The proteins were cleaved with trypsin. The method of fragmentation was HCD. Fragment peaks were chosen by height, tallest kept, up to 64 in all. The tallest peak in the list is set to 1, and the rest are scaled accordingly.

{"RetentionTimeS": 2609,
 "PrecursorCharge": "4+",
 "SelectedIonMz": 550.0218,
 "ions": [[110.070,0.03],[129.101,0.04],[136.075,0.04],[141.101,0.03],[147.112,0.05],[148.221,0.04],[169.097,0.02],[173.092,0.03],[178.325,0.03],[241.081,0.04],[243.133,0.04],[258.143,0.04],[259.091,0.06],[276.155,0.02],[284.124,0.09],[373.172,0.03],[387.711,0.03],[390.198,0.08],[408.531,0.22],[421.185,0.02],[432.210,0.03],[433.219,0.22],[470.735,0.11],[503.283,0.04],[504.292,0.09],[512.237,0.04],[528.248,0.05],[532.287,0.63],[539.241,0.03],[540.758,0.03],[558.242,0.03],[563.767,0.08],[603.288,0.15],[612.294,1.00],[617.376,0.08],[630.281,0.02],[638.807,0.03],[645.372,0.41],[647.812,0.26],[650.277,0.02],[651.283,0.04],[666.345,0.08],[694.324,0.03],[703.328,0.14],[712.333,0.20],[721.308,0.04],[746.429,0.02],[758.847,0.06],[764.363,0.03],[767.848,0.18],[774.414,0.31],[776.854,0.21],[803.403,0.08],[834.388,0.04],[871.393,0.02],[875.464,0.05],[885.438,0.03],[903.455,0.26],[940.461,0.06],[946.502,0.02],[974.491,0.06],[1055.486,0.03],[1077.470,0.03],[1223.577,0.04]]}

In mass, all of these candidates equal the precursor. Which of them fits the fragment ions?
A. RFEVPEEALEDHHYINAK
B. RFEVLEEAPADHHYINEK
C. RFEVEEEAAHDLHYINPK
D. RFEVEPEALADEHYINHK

The answer is RFEVLEEAPADHHYINEK, option B. b and y ions matched to peaks: 4 for A, 25 for B, 3 for C and 8 for D.

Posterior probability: 0.99
Assignments:
147.112	y1
276.155	y2
390.198	y3
503.283	y4
666.345	y5
803.403	y6
940.461	y7
470.735	y7++
1055.486	y8
528.248	y8++
563.767	y9++
1223.577	y10
612.294	y10++
408.531	y10+++
647.812	y11++
432.210	y11+++
712.333	y12++
776.854	y13++
433.219	b3
532.287	b4
645.372	b5
774.414	b6
387.711	b6++
903.455	b7
974.491	b8
129.101	y1-H2O
258.143	y2-H2O
373.172	y3-NH3
638.807	y11-H2O++
703.328	y12-H2O++
767.848	y13-H2O++
885.438	b7-H2O
504.292	a4
617.376	a5
875.464	a7
946.502	a8
141.101	int AP-CO
169.097	int AP
241.081	int EE-H2O
243.133	int LE
259.091	int EE
284.124	int PAD
421.185	int PADH
558.242	int PADHH
721.308	int PADHHY
110.070	immonium H
136.075	immonium Y